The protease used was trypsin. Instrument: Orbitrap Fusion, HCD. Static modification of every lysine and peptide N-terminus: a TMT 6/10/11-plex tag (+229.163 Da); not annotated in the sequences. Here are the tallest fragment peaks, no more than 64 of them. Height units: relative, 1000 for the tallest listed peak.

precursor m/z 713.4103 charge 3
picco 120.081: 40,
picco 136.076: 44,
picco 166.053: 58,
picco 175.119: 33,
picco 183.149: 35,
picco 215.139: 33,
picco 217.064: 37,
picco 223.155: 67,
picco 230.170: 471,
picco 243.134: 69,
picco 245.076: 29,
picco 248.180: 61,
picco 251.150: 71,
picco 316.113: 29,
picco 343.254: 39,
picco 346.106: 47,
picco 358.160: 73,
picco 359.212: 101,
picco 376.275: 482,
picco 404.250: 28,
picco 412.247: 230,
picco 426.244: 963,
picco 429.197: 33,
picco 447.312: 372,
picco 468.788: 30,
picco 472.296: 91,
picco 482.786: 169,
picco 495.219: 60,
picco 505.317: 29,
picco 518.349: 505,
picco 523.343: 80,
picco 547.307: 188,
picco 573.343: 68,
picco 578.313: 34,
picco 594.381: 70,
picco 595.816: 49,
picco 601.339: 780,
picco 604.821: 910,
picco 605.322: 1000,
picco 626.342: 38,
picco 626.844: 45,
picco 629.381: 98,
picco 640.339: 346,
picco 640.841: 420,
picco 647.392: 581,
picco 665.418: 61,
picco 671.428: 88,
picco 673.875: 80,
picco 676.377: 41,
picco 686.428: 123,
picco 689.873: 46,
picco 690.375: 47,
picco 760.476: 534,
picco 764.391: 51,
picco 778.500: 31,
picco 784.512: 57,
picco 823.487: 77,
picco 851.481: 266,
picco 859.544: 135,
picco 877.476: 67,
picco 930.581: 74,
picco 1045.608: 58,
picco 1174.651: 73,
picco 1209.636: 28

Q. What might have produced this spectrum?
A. ELELHIEDAVIEAAK
Assignment confidence: almost certain

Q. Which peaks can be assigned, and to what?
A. {"y1": 376.275, "y2": 447.312, "y3": 518.349, "y4": 647.392, "y5": 760.476, "y6": 859.544, "y7": 930.581, "y8": 1045.608, "y9": 1174.651, "b1": 359.212, "b2": 472.296, "b3": 601.339, "b5": 851.481, "b5++": 426.244, "b6++": 482.786, "b7++": 547.307, "b8++": 604.821, "b9++": 640.339, "b10++": 689.873, "y4-H2O": 629.381, "b8-H2O++": 595.816, "a3": 573.343, "a5": 823.487, "internal-LE-CO": 215.139, "internal-LH-CO": 223.155, "internal-LE": 243.134, "internal-ED": 245.076, "internal-LH": 251.150, "internal-EDA": 316.113, "internal-IED": 358.160, "internal-IEDA": 429.197, "internal-HIED": 495.219, "whole tag": 230.170, "b8++ isotope": 605.322, "b9++ isotope": 640.841, "b10++ isotope": 690.375}

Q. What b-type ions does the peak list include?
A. b1, b2, b3, b5, b6, b7, b8, b9 and b10.